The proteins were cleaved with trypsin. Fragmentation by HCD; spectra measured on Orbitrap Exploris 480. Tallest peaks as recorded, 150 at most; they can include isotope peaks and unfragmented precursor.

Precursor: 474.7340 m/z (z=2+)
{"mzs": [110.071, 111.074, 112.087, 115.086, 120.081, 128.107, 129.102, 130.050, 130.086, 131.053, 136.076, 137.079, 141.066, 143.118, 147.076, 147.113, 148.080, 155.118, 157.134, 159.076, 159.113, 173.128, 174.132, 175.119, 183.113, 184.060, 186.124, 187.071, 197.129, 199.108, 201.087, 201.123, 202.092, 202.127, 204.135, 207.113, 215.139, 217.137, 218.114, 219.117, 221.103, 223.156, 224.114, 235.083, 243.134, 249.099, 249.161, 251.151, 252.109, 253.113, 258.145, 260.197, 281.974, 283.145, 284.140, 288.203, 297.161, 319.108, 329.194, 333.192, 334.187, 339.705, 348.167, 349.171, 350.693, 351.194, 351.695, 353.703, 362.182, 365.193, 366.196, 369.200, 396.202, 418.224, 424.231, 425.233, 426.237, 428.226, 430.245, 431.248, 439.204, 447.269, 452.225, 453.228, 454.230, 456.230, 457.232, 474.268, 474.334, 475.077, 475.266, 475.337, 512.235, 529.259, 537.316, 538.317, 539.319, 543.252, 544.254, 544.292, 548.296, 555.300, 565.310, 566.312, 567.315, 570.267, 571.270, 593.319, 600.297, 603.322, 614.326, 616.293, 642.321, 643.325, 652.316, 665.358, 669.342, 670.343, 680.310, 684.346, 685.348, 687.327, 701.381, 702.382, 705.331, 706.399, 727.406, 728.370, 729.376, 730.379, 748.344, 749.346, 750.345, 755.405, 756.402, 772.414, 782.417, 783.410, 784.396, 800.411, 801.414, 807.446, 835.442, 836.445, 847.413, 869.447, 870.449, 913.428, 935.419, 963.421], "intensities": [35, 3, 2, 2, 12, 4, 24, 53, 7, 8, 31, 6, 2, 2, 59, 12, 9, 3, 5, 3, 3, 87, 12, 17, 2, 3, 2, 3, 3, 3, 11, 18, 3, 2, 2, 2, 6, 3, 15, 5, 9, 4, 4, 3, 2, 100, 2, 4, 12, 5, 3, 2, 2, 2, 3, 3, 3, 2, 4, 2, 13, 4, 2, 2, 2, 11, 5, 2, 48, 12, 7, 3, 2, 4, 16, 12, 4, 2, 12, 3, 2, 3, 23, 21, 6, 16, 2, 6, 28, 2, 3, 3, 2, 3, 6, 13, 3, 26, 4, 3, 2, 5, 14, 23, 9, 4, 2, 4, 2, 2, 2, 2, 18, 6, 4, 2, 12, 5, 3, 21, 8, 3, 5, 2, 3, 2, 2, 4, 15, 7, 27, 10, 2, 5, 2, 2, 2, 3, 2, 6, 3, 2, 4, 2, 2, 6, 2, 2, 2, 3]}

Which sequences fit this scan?
#1 TVGM[+15.9949]NPWK (confidence 0.99)

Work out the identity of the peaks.
147.113 is y1, 333.192 is y2, 430.245 is y3, 544.292 is y4, 748.344 is y6, 847.413 is y7, 201.123 is b2, 258.145 is b3, 129.102 is y1-H2O, 130.086 is y1-NH3, 684.346 is y6-CH4SO, 783.410 is y7-CH4SO, 183.113 is b2-H2O, 173.128 is a2, 174.132 is a2 13C, 202.127 is b2 13C, 431.248 is y3 13C, 685.348 is y6-CH4SO 13C, 749.346 is y6 13C, 750.345 is y6 13C2

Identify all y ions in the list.
y1, y2, y3, y4, y6 and y7.

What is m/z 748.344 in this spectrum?
At m/z 748.344 the ion is y6, which denotes the last 6 residues (GMNPWK), charge 1+.

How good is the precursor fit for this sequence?
The calculated m/z equals 474.7340; accordingly, the error equals 0.0 ppm.

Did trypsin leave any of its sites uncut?
None present.